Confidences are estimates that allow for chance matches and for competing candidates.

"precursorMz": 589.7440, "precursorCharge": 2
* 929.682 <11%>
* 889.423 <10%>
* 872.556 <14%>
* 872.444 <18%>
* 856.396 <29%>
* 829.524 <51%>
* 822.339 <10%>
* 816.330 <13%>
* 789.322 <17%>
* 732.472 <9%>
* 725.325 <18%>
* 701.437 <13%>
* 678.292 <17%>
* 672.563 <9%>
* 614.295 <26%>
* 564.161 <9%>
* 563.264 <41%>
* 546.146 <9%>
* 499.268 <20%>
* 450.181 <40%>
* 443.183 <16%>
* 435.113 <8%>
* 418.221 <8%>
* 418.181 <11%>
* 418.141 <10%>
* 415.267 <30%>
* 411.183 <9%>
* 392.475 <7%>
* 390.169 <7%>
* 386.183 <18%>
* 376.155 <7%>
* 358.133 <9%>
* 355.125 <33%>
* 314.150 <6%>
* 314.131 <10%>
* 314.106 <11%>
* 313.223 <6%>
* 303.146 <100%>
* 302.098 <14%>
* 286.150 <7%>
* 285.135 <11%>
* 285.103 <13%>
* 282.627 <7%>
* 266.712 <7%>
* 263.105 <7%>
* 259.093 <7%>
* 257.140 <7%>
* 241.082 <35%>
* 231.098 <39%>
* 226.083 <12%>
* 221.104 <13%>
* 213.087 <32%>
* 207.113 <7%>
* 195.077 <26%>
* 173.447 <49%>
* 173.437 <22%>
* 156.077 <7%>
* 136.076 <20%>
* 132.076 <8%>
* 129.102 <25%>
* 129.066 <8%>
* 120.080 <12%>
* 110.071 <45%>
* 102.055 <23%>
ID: EENQDLM(+15.99)HF [99%]
PTMs: oxidation on M7
Mass error: +2.1 ppm
Explained intensity: 46%
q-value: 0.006
Organism: Homo sapiens
Observed mass: 1177.473 Da
Stretches of unproven order: N3-Q4, H8-F9
Peaks accounted for: 102.055 is a1, 110.071 is imm H, 120.080 is imm F, 231.098 is a2, 241.082 is b2-H2O, 259.093 is b2, 285.135 is y2-H2O, 303.146 is y2, 355.125 is b3-H2O, 358.133 is int(NQD), 376.155 is int(DLM(+15.99)), 386.183 is y3-CH4SO, 450.181 is y3, 499.268 is y4-CH4SO, 563.264 is y4, 614.295 is y5-CH4SO, 678.292 is y5, 789.322 is y6-NH3, 856.396 is y7-CH4SO

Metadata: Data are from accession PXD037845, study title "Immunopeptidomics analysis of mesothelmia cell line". The sample material stems from Homo sapiens. The peptides went into the measurement without being digested by a protease. Measured on Orbitrap Fusion.